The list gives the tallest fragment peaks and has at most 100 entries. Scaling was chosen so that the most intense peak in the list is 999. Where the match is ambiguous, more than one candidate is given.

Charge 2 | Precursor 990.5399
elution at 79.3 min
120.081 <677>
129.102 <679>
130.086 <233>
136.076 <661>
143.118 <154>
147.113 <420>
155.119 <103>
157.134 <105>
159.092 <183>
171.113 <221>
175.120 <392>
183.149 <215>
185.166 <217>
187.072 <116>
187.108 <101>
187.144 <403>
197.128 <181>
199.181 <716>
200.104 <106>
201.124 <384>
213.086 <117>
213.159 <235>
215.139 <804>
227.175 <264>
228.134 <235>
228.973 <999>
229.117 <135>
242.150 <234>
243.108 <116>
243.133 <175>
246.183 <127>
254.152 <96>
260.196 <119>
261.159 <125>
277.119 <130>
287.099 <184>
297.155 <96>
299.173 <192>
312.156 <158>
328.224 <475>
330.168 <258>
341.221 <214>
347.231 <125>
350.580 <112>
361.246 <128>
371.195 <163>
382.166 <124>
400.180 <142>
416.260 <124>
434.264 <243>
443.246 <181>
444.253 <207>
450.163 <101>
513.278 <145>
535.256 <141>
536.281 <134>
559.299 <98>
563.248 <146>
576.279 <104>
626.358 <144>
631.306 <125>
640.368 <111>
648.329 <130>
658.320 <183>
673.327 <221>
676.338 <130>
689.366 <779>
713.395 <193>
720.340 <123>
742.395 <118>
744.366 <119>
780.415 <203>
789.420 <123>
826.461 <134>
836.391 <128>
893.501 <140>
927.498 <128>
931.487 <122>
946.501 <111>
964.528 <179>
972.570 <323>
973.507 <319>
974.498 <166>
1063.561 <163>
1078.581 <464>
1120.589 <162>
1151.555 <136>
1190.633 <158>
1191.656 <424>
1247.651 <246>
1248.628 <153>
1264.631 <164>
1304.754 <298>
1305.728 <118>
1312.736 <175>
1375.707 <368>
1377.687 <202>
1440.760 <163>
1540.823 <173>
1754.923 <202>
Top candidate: ILGGGDYLLNALEEYLVK
Estimated confidence: 0.99
Calculated monoisotopic mass: 1979.0615 Da
Error: +1.9 ppm
Matched intensity: 28%
Observed mass: 1979.065 Da
Peak annotations: 129.10 y1-H2O, 130.09 y1-NH3, 136.08 immonium Y, 147.11 y1, 199.18 a2, 227.18 b2, 228.13 LGG internal, 246.18 y2, 287.10 GGGD internal, 299.17 LNA internal, 341.22 b4, 658.32 b7-H2O, 676.34 b7, 780.42 y6, 789.42 b8, 893.50 y7, 964.53 y8, 1078.58 y9, 1191.66 y10, 1304.75 y11, 1440.76 b14-H2O

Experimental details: Conditions of this sample: organism: Metallosphaera javensis and Candidatus Micrarchaeota ARM-1; material: whole cells; treatment: co-culture with symbiont ARM-1. Proteins were digested with trypsin. Mass spectrometer Orbitrap Exploris 480, fragmentation HCD.